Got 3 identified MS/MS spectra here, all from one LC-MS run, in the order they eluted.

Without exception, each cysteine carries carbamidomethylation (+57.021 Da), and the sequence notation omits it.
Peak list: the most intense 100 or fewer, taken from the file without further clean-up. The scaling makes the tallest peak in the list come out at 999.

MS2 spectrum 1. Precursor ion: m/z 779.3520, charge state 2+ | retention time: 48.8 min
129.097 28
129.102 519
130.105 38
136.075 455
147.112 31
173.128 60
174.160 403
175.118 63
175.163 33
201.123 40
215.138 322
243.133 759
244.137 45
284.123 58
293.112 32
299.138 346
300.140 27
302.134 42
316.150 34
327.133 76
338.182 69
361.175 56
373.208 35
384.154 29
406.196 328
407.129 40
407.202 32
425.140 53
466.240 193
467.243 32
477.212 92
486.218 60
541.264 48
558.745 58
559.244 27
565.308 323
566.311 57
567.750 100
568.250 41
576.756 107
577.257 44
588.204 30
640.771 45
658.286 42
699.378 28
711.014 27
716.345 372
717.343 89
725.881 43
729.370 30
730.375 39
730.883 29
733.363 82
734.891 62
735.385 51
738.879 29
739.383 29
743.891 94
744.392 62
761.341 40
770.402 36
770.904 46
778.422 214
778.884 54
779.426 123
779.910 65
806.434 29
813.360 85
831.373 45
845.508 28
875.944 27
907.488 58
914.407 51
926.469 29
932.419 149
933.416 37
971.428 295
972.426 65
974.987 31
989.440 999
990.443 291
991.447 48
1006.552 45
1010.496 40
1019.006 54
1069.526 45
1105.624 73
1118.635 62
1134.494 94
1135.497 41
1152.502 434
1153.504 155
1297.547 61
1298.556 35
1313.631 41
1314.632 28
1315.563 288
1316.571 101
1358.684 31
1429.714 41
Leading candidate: LEYYGN[+0.9840]DHVQYR [95%]
What each peak is:
136.08	Y immonium
175.12	y1
215.14	a2
243.13	b2
244.14	b2 isotope
293.11	EY internal
299.14	YY-CO internal
300.14	YY-CO internal isotope
327.13	YY internal
338.18	y2
384.15	YYG internal
406.20	b3
407.20	b3 isotope
425.14	GN[+0.9840]DH internal
466.24	y3
467.24	y3 isotope
486.22	y8-H2O^2+
565.31	y4
566.31	y4 isotope
567.75	y9-H2O^2+
568.25	y9-H2O^2+ isotope
576.76	y9^2+
577.26	y9^2+ isotope
658.29	y10^2+
914.41	y7-H2O
932.42	y7
933.42	y7 isotope
971.43	y8-H2O
972.43	y8-H2O isotope
989.44	y8
990.44	y8 isotope
991.45	y8 2nd isotope
1134.49	y9-H2O
1135.50	y9-H2O isotope
1152.50	y9
1153.50	y9 isotope
1297.55	y10-H2O
1298.56	y10-H2O isotope
1315.56	y10
1316.57	y10 isotope

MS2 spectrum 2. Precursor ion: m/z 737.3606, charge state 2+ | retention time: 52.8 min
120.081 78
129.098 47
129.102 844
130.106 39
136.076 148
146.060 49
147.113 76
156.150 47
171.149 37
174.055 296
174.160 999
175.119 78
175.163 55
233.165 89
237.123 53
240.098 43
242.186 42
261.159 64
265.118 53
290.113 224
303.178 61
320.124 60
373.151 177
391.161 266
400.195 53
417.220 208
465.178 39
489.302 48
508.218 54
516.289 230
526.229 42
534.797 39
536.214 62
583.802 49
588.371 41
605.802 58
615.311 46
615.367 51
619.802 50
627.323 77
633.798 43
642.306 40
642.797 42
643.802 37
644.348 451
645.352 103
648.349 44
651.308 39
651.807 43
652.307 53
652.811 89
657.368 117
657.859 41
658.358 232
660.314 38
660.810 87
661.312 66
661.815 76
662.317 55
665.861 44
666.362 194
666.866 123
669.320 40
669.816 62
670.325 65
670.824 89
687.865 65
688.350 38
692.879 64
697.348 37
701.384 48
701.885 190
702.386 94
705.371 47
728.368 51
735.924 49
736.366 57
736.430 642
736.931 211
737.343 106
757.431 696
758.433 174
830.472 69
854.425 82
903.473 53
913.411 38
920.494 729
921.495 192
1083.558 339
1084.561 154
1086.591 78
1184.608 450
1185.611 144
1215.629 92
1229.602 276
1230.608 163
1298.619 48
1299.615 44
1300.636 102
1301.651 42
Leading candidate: AW[+31.9898]TYYLQVNQR [90%]
What each peak is:
136.08	Y immonium
175.12	y1
237.12	TY-CO internal
265.12	TY internal
290.11	b2
303.18	y2
320.12	W[+31.9898]T internal
373.15	b3-H2O
391.16	b3
400.20	y3-NH3
417.22	y3
516.29	y4
536.21	b4-H2O
583.80	y9-H2O^2+
627.32	y5-NH3
644.35	y5
645.35	y5 isotope
757.43	y6
758.43	y6 isotope
903.47	y7-NH3
920.49	y7
921.50	y7 isotope
1083.56	y8
1084.56	y8 isotope
1184.61	y9
1185.61	y9 isotope

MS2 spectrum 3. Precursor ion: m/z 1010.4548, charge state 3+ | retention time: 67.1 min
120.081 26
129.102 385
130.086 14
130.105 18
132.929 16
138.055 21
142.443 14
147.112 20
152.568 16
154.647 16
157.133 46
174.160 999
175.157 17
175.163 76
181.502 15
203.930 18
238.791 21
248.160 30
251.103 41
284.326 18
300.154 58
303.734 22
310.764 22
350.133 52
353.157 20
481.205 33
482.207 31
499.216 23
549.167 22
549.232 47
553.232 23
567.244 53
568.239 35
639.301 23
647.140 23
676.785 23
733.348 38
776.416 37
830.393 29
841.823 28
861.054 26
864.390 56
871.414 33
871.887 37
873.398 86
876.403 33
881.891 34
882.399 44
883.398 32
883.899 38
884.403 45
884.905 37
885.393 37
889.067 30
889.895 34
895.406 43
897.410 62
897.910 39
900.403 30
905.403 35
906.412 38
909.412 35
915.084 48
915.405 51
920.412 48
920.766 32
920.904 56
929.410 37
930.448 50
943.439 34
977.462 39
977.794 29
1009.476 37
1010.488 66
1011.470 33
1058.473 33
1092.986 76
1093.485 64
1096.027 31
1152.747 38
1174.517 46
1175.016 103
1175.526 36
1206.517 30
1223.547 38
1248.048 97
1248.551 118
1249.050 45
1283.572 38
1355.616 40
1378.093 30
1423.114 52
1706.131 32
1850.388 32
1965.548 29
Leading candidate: AIDYAFYANDAAEDFKAEAGQQFEDTK selected as M+1 [90%]
What each peak is:
120.08	F immonium
129.10	y1-H2O
130.09	y1-NH3
130.11	y1-H2O isotope
147.11	y1
157.13	a2
248.16	y2
300.15	b3
639.30	y5
871.89	y15^2+
895.41	y7
897.41	b8-H2O
1058.47	b20-H2O^2+
1092.99	y20^2+
1093.49	y20^2+ isotope
1174.52	y21^2+
1175.02	y21^2+ isotope
1175.53	y21^2+ 2nd isotope
1206.52	y11-NH3
1223.55	y11
1248.05	y22^2+
1248.55	y22^2+ isotope
1249.05	y22^2+ 2nd isotope
1283.57	y23^2+

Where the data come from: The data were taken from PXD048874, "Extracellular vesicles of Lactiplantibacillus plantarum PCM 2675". Proteins carried in extracellular vesicles of the probiotic Lactiplantibacillus plantarum PCM 2675 were identified by shotgun proteomics. Vesicles were isolated from cells grown on MRS agar, and two biological replicates were analysed; there is no comparison group in this dataset. Experimental condition: organism: Lactiplantibacillus plantarum; strain: PCM 2675; material: extracellular vesicles; medium: MRS agar. The proteins had been digested by trypsin. The mass spectrometer was Q Exactive HF.